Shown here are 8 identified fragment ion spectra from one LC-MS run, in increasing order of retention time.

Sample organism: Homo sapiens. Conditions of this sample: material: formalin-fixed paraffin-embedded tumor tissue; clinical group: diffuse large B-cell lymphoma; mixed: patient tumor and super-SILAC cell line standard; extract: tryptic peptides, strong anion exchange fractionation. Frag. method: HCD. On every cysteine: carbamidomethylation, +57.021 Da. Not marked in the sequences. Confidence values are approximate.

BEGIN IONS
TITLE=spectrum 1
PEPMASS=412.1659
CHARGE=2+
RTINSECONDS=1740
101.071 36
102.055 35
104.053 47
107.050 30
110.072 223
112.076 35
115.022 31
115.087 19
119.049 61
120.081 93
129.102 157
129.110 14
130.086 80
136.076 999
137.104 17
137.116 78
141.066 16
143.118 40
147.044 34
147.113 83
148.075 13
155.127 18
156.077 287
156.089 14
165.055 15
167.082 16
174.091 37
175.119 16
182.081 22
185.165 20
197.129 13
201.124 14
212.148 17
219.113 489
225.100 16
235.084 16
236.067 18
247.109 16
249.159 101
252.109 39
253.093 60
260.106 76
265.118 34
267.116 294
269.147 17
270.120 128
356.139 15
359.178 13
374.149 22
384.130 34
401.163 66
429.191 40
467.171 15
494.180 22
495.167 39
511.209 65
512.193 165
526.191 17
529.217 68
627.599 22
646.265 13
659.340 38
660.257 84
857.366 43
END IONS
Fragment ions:
y1 +H 156.077
y2 +N 270.120
y3 +M 401.163
y4 +Q 529.217
y4(2+) 265.118
y5 +M 660.257
y2-H2O 252.109
y2-NH3 253.093
y3-NH3 384.130
y4-H2O 511.209
y4-NH3 512.193
a2 267.116
int(MQ) 260.106
int(QMN) 374.149
Imm-Q 101.071
Imm-M 104.053
Imm-H 110.072
Imm-Y 136.076
Possible sequences:
1) YMQMNH, 99%
Measured neutral mass: 822.317 Da

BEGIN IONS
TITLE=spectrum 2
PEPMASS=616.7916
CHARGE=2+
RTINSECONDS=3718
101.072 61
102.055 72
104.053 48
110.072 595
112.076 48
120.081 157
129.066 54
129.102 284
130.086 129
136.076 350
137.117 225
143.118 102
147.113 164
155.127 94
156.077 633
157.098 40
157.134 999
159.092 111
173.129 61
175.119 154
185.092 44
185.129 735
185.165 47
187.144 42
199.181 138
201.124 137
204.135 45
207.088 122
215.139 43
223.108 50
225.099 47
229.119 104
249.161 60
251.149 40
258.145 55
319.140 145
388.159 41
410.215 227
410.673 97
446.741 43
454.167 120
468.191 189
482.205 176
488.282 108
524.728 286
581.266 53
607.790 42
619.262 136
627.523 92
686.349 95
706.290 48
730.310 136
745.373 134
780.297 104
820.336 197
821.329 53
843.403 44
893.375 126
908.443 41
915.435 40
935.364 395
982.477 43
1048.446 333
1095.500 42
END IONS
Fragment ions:
y1 +H 156.077
y2 +Y 319.140
y3 +Y 482.205
y4 +H 619.262
y5 +S 706.290
y6 +N 820.336
y6(2+) 410.673
y7 +N(deam) 935.364
y7(2+) 468.191
y8 +L 1048.446
y8(2+) 524.728
y9(2+) +L 581.266
b2 +AL 185.129
a2 157.134
int(LN(deam)-CO) 201.124
int(SH-H2O) 207.088
int(SH) 225.099
int(LN(deam)) 229.119
int(SHY) 388.159
int(N(deam)NSH) 454.167
Imm-H 110.072
Imm-Y 136.076
Possible sequences:
1) ALLN(deam)NSHYYH, 98%
Measured neutral mass: 1231.569 Da

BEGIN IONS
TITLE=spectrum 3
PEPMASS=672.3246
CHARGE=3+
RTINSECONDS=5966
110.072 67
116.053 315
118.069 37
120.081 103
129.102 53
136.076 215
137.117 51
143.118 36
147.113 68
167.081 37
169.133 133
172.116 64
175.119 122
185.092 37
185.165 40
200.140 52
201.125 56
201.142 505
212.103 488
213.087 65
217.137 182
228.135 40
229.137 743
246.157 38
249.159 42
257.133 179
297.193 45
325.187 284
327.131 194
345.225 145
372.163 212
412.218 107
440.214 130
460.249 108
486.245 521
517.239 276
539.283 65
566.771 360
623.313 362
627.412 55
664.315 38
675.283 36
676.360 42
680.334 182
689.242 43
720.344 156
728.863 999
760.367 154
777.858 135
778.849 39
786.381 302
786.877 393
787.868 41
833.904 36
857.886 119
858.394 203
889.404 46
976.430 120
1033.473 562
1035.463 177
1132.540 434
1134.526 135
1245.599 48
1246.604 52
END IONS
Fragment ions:
y1 +R 175.119
y2 +A 246.157
y3 +V 345.225
y4 +D 460.249
y5 +Y 623.313
y6 +H 760.367
y7 +E 889.404
y8 +S 976.430
y9 +G 1033.473
y9(2+) 517.239
y10 +V 1132.540
y10(2+) 566.771
y11 +I 1245.599
y12(2+) +N 680.334
y13(2+) +P 728.863
y14(2+) +D 786.381
y13-NH3(2+) 720.344
y14-NH3(2+) 777.858
a1 172.116
int(DP-CO) 185.092
int(NI-CO) 200.140
int(PN) 212.103
int(DP) 213.087
int(NI) 228.135
int(PNI) 325.187
int(DPN) 327.131
int(DPNI) 440.214
Imm-H 110.072
Imm-Y 136.076
y14(2+) 13C 786.877
y11 13C 1246.604
Possible sequences:
1) (carb)-RIMDPNIVGSEHYDVAR, 90%
Measured neutral mass: 2013.952 Da

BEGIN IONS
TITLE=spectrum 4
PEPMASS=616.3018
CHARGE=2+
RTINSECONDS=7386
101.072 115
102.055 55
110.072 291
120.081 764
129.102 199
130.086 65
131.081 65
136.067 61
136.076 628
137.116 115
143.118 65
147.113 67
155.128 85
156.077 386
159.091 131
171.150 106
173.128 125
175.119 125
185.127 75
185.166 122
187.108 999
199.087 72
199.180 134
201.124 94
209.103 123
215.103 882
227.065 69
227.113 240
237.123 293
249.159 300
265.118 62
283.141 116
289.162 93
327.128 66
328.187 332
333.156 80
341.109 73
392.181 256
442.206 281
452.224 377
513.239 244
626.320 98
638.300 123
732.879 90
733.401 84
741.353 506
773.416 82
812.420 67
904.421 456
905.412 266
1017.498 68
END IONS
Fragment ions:
y1 +H 156.077
y2 +A 227.113
y4 +SQ 442.206
y5 +A 513.239
y6 +I 626.320
y7 +D 741.353
y8 +Y 904.421
y9 +I 1017.498
b2 +DV 215.103
b3 +I 328.187
y2-H2O 209.103
a2 187.108
int(IA) 185.127
int(IYD) 392.181
Imm-Q 101.072
Imm-H 110.072
Imm-Y 136.076
Possible sequences:
1) DVIYDIASQAH, 99%
Measured neutral mass: 1230.589 Da

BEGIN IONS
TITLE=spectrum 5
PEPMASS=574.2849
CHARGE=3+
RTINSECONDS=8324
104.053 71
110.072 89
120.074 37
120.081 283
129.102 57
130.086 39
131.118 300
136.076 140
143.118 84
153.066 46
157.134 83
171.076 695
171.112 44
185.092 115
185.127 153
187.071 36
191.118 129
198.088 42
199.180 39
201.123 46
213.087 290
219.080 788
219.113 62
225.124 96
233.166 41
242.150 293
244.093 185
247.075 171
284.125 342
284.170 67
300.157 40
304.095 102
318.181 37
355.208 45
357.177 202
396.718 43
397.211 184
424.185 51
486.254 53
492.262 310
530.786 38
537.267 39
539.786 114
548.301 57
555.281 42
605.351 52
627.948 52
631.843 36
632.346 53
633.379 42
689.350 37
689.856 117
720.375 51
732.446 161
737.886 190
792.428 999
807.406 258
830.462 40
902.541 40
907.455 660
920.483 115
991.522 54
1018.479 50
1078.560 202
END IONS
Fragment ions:
y2 +HK 284.170
y3 +A 355.208
y4 +H 492.262
y5 +L 605.351
y6 +D 720.375
y7 +S 807.406
y8 +L 920.483
y9 +A 991.522
y10 +S 1078.560
y10(2+) 539.786
y12(2+) +AL 631.843
y13(2+) +N(deam) 689.350
y14(2+) +P 737.886
b2 +DM 247.075
y1-H2O 129.102
y1-NH3 130.086
y10-H2O(2+) 530.786
a2 219.080
int(PN(deam)A) 284.125
Imm-M 104.053
Imm-H 110.072
y12(2+) 13C 632.346
Possible sequences:
1) DMPN(deam)ALSALSDLHAHK, 99%
Measured neutral mass: 1719.833 Da

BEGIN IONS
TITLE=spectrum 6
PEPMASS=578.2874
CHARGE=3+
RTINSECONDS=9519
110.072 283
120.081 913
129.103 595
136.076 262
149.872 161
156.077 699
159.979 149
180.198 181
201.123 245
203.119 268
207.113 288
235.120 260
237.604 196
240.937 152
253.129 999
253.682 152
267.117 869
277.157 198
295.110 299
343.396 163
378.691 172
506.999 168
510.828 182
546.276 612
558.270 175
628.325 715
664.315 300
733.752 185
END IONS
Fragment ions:
y1 +H 156.077
y2 +P 253.129
y5 +TYF 664.315
y9(2+) 546.276
b2 +M(ox)F 295.110
y2-H2O 235.120
a2 267.117
int(LS) 201.123
Imm-H 110.072
Imm-F 120.081
Imm-Y 136.076
Possible sequences:
1) M(ox)FLSFPTTKTYFPH, 90%
Measured neutral mass: 1731.840 Da

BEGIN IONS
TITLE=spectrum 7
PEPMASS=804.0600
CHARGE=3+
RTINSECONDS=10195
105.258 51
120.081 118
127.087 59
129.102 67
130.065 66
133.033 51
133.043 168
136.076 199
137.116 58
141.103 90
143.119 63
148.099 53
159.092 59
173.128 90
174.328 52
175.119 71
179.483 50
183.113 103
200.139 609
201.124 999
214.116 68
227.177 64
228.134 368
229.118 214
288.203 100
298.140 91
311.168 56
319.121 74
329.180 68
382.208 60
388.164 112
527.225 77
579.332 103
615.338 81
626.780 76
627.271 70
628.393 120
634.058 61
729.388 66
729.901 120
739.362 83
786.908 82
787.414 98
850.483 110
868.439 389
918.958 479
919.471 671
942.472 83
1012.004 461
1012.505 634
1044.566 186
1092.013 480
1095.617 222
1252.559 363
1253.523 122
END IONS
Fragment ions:
y1 +R 175.119
y2 +L 288.203
y11(2+) 615.338
y13(2+) +VE 729.388
y14(2+) +D 786.908
y15(2+) +Y 868.439
y16(2+) +T 918.958
y17(2+) +W 1012.004
y18(2+) +C 1092.013
b2 +NL 228.134
b3 +C 388.164
a2 200.139
Imm-F 120.081
Imm-C(cam) 133.043
Imm-Y 136.076
Imm-W 159.092
y14(2+) 13C 787.414
y17(2+) 13C 1012.505
Possible sequences:
1) NLCWTYDVENRPGFAAVELR, 90%
Measured neutral mass: 2409.158 Da

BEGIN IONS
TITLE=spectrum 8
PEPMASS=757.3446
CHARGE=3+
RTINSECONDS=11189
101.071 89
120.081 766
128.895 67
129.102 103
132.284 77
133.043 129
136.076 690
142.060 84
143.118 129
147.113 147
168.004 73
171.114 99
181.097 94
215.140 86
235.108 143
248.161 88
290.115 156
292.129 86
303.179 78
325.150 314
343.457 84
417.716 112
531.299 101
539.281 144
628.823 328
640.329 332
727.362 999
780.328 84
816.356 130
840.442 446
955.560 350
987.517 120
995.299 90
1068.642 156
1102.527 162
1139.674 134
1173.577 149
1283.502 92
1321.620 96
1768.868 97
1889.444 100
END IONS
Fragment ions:
y1 +K 147.113
y2 +T 248.161
y4 +YQ 539.281
y5 +T 640.329
y6 +S 727.362
y7 +L 840.442
y8 +F 987.517
y9 +D 1102.527
y10 +A 1173.577
b12 1283.502
y1-H2O 129.102
b3-H2O 290.115
int(GI-CO) 143.118
int(GI) 171.114
int(YQ) 292.129
Imm-Q 101.071
Imm-F 120.081
Imm-C(cam) 133.043
Imm-Y 136.076
Possible sequences:
1) GSYCPTTCGIADFLSTYQTK, 90%
Measured neutral mass: 2269.012 Da